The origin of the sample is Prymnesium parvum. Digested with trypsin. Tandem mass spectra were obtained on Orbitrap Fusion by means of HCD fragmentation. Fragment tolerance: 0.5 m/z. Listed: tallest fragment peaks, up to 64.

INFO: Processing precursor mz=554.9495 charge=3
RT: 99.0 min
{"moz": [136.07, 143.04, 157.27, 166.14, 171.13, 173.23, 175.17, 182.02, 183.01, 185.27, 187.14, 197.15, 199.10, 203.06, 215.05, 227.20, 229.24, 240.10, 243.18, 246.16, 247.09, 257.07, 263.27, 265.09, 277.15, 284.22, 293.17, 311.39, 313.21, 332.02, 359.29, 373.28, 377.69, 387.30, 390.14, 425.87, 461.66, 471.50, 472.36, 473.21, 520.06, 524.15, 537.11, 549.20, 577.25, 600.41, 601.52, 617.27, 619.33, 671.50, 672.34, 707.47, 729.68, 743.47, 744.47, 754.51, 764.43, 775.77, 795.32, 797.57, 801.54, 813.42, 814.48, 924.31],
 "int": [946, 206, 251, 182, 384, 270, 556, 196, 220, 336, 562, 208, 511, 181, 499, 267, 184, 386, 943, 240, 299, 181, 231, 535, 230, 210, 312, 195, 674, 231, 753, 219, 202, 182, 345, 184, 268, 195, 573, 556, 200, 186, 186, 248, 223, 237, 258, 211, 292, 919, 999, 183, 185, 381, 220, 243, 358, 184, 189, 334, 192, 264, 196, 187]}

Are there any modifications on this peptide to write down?
No, none to report.

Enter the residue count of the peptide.
Number of residues: 15.

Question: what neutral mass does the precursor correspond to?
Neutral mass = 3 × (m/z − 1.00728) = 1661.827 Da.

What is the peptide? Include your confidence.
YEDSVQQAAAQLLAR (99%)

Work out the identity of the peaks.
136.07: imm. Y, 671.50: y6, 359.29: y3, 472.36: y4, 175.17: y1, 265.09: a2, 390.14: b3-H2O, 293.17: b2, 549.20: precursor-H2O+++, 246.16: y2, 600.41: y5, 471.50: y9++, 425.87: b7++

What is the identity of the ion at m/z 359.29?
Peak m/z 359.29 -> y3: the last 3 residues (LAR), charge 1+.